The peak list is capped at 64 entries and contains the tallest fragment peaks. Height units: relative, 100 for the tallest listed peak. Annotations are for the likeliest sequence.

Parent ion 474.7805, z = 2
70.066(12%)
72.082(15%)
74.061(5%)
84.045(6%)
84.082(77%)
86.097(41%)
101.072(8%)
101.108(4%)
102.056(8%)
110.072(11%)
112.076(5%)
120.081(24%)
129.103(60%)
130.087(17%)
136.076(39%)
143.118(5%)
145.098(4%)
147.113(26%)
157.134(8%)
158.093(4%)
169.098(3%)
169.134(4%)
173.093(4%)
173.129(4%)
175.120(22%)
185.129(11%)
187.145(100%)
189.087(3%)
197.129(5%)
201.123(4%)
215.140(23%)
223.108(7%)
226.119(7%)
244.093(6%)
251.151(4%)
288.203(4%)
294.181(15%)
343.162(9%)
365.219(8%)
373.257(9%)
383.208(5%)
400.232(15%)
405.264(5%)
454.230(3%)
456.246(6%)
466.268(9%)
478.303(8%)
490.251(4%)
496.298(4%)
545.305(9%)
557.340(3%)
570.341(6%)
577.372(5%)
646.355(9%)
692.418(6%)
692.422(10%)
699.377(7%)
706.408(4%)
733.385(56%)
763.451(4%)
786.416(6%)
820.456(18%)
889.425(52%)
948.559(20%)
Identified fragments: K-NH3 immonium (84.082), y1-H2O (129.103), L/I immonium (86.097), y1 (147.113), F immonium (120.081), y7 (820.456), y1-NH3 (130.087), V immonium (72.082), y2 (294.181), precursor-NH3++ (466.268), internal NEV (343.162), y4 (478.303), E immonium (102.056), y3 (365.219), b2-NH3 (226.119), E-H2O immonium (84.045), internal NEVL (456.246), y5 (577.372), a1 (101.108), y6 (706.408), b4-NH3 (454.230)
Peptide: KNEVLAFK (0.99)
Mods: none | Chemical formula: C44H73N11O12 | Precursor error: +2.6 ppm | Matched intensity: 41% | Bonds covered: 7 of 7 | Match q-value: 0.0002 | Protein's organism: Sordaria macrospora

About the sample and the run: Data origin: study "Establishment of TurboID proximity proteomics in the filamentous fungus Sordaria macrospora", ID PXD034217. Species of origin: Sordaria macrospora. The sample was digested using trypsin. Instrument for these spectra: Q Exactive HF. Where isotope peaks gave a fragment's charge, it was converted to its singly charged m/z.